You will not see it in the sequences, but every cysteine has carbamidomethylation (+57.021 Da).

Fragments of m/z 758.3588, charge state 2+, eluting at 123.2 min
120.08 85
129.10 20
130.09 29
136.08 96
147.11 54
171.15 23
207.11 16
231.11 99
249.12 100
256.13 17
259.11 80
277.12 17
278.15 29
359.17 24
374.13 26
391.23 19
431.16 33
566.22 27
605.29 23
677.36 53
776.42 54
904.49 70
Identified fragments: y1 (147.11), y2 (278.15), y3 (391.23), y6 (677.36), y7 (776.42), y8 (904.49), b2 (277.12), y1-H2O (129.10), y1-NH3 (130.09), b2-H2O (259.11), b3-H2O (374.13), b4-H2O (431.16), a2 (249.12), immonium F (120.08), immonium Y (136.08)
Potential peptides:
* EFDGYQVNATLMK, high, 99%
Modified residues: none | Precursor error: -3.0 ppm | Share of listed intensity explained: 77% | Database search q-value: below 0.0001 | Protein match: ornithine carbamoyltransferase (THAPSDRAFT_997, B8BT16) | Precursor neutral mass: 1514.703 Da

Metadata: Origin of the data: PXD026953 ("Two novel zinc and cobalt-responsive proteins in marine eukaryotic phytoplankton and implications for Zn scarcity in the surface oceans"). Sample details: organism: Thalassiosira pseudonana; strain: CCMP1335; material: whole cells; treatment: zinc added (no cobalt); time: log phase; medium: EDTA-buffered trace metal seawater medium. Cleavage enzyme: trypsin. Tandem mass spectra were obtained on Q Exactive.